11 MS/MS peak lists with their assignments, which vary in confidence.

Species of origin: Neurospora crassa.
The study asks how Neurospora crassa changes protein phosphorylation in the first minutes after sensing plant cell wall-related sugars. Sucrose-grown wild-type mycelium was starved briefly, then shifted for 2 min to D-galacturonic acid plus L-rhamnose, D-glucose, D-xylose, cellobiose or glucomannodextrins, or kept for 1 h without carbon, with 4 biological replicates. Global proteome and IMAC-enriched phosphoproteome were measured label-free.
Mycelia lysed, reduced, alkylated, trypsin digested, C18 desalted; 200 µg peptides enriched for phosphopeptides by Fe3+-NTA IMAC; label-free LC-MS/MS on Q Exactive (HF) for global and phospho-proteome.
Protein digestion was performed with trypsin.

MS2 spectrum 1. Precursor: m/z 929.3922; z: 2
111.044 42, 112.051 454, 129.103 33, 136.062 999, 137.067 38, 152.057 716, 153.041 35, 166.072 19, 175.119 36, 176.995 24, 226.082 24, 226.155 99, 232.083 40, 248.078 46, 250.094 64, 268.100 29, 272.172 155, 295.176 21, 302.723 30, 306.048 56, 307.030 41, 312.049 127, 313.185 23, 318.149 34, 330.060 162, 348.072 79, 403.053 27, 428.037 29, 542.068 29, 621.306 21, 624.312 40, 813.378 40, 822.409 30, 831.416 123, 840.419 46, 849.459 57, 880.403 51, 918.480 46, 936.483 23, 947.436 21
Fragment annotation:
- 175.119: y1
- 272.172: y2
- 947.436: y8
- 624.312: y6-98
- 849.459: y8-98
- 621.306: y11-98^2+
- 813.378: b8-98
- 880.403: parent-98^2+
Candidate sequences:
1. (+42.01)-SSSQSPKS(+79.97)PKGPES(+79.97)PR (tentative, 40%)
2. (+42.01)-S(+79.97)SSQSPKSPKGPES(+79.97)PR (speculative, 20%)
3. (+42.01)-SSSQS(+79.97)PKSPKGPES(+79.97)PR (speculative, 15%)
4. (+42.01)-SSS(+79.97)QSPKSPKGPES(+79.97)PR (speculative, 5%)
5. none of these (speculative, 20%)

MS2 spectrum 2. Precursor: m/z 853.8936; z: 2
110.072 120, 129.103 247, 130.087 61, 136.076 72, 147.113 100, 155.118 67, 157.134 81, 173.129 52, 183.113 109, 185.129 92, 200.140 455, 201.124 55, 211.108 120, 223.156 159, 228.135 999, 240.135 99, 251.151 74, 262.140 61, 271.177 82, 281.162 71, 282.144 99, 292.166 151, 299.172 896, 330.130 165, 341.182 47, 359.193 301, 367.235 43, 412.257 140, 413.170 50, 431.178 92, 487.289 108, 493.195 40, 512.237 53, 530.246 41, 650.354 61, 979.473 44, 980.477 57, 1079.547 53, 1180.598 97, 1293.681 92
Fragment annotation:
- 147.113: y1
- 251.151: b2
- 129.103: y1-18
- 130.087: y1-17
- 223.156: a2
- 110.072: Imm-H
Candidate sequences:
1. HIC(+57.02)DTQLMDFDALK (tentative, 60%)
2. none of these (tentative, 40%)

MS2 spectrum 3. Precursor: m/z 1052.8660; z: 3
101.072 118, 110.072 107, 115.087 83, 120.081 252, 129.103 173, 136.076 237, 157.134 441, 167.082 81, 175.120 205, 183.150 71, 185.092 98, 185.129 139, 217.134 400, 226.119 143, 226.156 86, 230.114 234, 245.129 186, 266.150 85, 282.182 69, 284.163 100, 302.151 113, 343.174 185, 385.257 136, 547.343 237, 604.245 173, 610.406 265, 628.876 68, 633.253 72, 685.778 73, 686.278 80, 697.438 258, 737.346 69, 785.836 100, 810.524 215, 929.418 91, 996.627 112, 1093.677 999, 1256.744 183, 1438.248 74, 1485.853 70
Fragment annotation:
- 175.120: y1
- 385.257: y3
- 610.406: y5
- 697.438: y6
- 810.524: y7
- 996.627: y9
- 1093.677: y10
- 547.343: y10^2+
- 1256.744: y11
- 628.876: y11^2+
- 1485.853: y13
- 185.129: b2
- 282.182: b3
- 157.134: a2
- 167.082: int. PS-18
- 185.092: int. PS
- 217.134: int. PF-28
- 226.156: int. PK
- 230.114: int. TQ
- 245.129: int. PF
- 266.150: int. PSV-18
- 284.163: int. PSV
- 302.151: int. PFG
- 343.174: int. DAR
- 633.253: int. PFGSED
- 101.072: Imm-Q
- 120.081: Imm-F
- 136.076: Imm-Y
Candidate sequences:
1. ALPFGSEDARS(+79.97)PTYVTQYPSVLSPKPLR (tentative, 50%)
2. ALPFGS(+79.97)EDARSPTYVTQYPSVLSPKPLR (speculative, 25%)
3. ALPFGSEDARSPT(+79.97)YVTQYPSVLSPKPLR (speculative, 10%)
4. none of these (speculative, 15%)

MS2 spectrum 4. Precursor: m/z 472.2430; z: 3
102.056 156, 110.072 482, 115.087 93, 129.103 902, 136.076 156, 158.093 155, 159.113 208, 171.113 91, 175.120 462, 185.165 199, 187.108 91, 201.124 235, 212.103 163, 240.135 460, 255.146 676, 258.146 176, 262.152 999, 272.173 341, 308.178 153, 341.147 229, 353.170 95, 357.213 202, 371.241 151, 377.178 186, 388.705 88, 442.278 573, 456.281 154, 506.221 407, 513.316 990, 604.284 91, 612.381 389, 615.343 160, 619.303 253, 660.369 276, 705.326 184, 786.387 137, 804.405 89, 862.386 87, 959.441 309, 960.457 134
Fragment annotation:
- 175.120: y1
- 262.152: y2
- 377.178: y3
- 506.221: y4
- 619.303: y5
- 862.386: y8
- 959.441: y9
- 357.213: b3
- 456.281: b4
- 158.093: y1-17
- 201.124: a2
- 212.103: int. PGG
- 341.147: int. PGGE
- 102.056: Imm-E
Candidate sequences:
1. VEKVPGGEIEDSR (firm, 99%)
Molecular formula: C59H99N17O23
Calculated monoisotopic mass: 1413.7100 Da

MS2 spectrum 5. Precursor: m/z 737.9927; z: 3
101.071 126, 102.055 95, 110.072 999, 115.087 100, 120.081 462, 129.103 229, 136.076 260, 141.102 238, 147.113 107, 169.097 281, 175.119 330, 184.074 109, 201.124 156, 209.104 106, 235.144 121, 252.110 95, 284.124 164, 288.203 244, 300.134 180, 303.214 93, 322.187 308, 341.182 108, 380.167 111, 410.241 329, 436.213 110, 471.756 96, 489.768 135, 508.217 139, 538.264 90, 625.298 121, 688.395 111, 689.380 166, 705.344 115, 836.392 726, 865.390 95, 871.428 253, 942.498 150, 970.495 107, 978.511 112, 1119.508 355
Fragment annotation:
- 175.119: y1
- 322.187: y2
- 538.264: y4
- 625.298: y5
- 836.392: y7
- 1119.508: y10
- 101.071: a1
- 705.344: parent-98^3+
- 141.102: int. PA-28
- 169.097: int. PA
- 209.104: int. AH
- 284.124: int. PAD
- 102.055: Imm-E
- 110.072: Imm-H
- 120.081: Imm-F
Candidate sequences:
1. QSFDT(+79.97)LAHIPADPNSSEFR (tentative, 45%)
2. QS(+79.97)FDTLAHIPADPNSSEFR (tentative, 45%)

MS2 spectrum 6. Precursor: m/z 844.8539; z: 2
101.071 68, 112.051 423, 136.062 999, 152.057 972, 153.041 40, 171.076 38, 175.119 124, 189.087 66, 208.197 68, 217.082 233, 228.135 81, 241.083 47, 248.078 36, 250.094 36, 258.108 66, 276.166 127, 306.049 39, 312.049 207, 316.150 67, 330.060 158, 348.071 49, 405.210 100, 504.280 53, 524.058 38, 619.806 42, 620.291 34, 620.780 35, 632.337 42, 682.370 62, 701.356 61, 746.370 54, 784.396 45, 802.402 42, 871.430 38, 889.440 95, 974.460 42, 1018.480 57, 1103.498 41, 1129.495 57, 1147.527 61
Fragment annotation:
- 175.119: y1
- 276.166: y2
- 405.210: y3
- 504.280: y4
- 632.337: y5
- 217.082: b2
- 316.150: b3
- 701.356: y6-98
- 802.402: y7-98
- 889.440: y8-98
- 1018.480: y9-98
- 1147.527: y10-98
- 189.087: a2
- 101.071: Imm-Q
Candidate sequences:
1. TDVQEESTS(+79.97)QVETR (good, 85%)
2. TDVQEEST(+79.97)SQVETR (speculative, 10%)
Molecular formula: C63H106N19O33P
Calculated monoisotopic mass: 1687.6938 Da

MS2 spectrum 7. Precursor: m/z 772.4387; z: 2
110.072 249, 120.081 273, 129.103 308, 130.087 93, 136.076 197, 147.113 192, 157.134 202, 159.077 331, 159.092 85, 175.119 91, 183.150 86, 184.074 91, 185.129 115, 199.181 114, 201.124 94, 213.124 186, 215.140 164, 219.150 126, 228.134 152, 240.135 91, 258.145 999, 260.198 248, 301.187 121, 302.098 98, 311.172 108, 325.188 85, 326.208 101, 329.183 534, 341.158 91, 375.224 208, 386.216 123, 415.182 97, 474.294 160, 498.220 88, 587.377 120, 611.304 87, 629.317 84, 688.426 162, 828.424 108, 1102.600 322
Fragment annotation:
- 147.113: y1
- 260.198: y2
- 375.224: y3
- 474.294: y4
- 587.377: y5
- 688.426: y6
- 1102.600: y10
- 159.077: b2
- 258.145: b3
- 329.183: b4
- 129.103: y1-18
- 130.087: y1-17
- 240.135: b3-18
- 311.172: b4-18
- 301.187: a4
- 157.134: int. AI-28
- 185.129: int. AI
- 215.140: int. IT
- 228.134: int. GVA
- 302.098: int. GED
- 415.182: int. IGED
Candidate sequences:
1. TGVAIGEDITLVDLK (good, 90%)
Molecular formula: C68H118N16O24
Calculated monoisotopic mass: 1542.8505 Da

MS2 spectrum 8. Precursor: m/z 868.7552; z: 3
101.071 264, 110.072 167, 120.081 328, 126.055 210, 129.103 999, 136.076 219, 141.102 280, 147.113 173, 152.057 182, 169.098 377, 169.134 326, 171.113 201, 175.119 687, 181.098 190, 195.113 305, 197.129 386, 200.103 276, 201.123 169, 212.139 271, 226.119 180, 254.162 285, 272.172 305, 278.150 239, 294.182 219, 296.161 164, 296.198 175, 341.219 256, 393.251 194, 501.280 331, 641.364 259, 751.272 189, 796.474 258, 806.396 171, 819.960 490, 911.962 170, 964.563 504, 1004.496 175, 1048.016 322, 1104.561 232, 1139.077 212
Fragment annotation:
- 175.119: y1
- 911.962: y18^2+
- 1004.496: y20^2+
- 1048.016: y21^2+
- 1104.561: y22^2+
- 1139.077: y23-98^2+
- 212.139: b2-18
- 120.081: Imm-F
Candidate sequences:
1. KTS(+79.97)ISANTSNFSTASPATASRPATR (fair, 75%)
2. KT(+79.97)SISANTSNFSTASPATASRPATR (speculative, 10%)
3. none of these (speculative, 15%)

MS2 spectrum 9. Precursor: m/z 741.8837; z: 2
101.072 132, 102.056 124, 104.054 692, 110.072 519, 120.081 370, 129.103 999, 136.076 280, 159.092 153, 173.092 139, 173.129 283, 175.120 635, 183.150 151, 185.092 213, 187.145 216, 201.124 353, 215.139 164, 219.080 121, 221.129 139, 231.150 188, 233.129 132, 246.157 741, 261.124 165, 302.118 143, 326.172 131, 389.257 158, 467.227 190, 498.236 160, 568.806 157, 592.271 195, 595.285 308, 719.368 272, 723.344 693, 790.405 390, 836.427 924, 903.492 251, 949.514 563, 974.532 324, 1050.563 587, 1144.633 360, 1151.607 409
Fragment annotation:
- 175.120: y1
- 467.227: y3
- 595.285: y4
- 723.344: y5
- 836.427: y6
- 949.514: y7
- 1050.563: y8
- 1151.607: y9
- 201.124: b2
- 173.129: a2
- 187.145: int. TL-28
- 215.139: int. TL
- 219.080: int. SM
- 101.072: Imm-Q
- 102.056: Imm-E
- 104.054: Imm-M
- 136.076: Imm-Y
Candidate sequences:
1. LSMTTLLQQYER (firm, 99%)
Molecular formula: C64H107N17O21S
Calculated monoisotopic mass: 1481.7548 Da

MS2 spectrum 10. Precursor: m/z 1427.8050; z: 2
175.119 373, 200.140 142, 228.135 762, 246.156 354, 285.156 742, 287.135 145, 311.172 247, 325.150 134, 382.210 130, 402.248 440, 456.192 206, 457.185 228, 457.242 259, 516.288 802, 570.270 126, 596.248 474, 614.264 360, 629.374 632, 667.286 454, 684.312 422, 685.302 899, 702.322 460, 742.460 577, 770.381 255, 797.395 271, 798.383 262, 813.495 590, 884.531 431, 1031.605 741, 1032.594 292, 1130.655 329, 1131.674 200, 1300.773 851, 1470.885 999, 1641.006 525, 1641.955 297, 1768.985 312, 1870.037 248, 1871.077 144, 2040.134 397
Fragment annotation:
- 175.119: y1
- 246.156: y2
- 402.248: y4
- 516.288: y5
- 629.374: y6
- 742.460: y7
- 813.495: y8
- 884.531: y9
- 1031.605: y10
- 1130.655: y11
- 1300.773: y13
- 1470.885: y15
- 1641.006: y17
- 228.135: b2
- 285.156: b3
- 702.322: b8
- 456.192: b5-17
- 614.264: b7-17
- 684.312: b8-18
- 685.302: b8-17
- 797.395: b9-18
- 798.383: b9-17
- 200.140: a2
- 287.135: int. GSAA
Candidate sequences:
1. NLGMGSAAIGLTGAGIGIGLVFAALLNGVAR (firm, 99%)
Molecular formula: C127H216N36O36S
Calculated monoisotopic mass: 2853.5899 Da

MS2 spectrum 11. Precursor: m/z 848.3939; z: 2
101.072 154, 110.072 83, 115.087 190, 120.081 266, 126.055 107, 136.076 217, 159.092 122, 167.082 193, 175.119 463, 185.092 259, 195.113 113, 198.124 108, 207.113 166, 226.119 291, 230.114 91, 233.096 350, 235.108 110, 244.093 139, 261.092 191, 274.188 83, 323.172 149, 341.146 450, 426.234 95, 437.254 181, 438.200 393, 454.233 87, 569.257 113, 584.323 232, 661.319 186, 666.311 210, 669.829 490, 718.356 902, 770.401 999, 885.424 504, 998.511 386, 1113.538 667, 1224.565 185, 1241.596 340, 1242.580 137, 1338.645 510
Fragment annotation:
- 175.119: y1
- 274.188: y2
- 437.254: y3
- 584.323: y4
- 770.401: y5
- 885.424: y6
- 998.511: y7
- 1113.538: y8
- 1241.596: y9
- 1338.645: y10
- 669.829: y10^2+
- 718.356: y11^2+
- 261.092: b2
- 1224.565: y9-17
- 661.319: y10-17^2+
- 233.096: a2
- 195.113: int. PP
- 198.124: int. PQ-28
- 226.119: int. PQ
- 244.093: int. QD
- 323.172: int. PPQ
- 341.146: int. PQD
- 438.200: int. PPQD
- 454.233: int. PQDI
- 569.257: int. PQDID
- 666.311: int. PPQDID
- 101.072: Imm-Q
- 120.081: Imm-F
- 136.076: Imm-Y
- 159.092: Imm-W
Candidate sequences:
1. EMPPQDIDWFYVR (firm, 99%)
Molecular formula: C79H110N18O22S
Calculated monoisotopic mass: 1694.7763 Da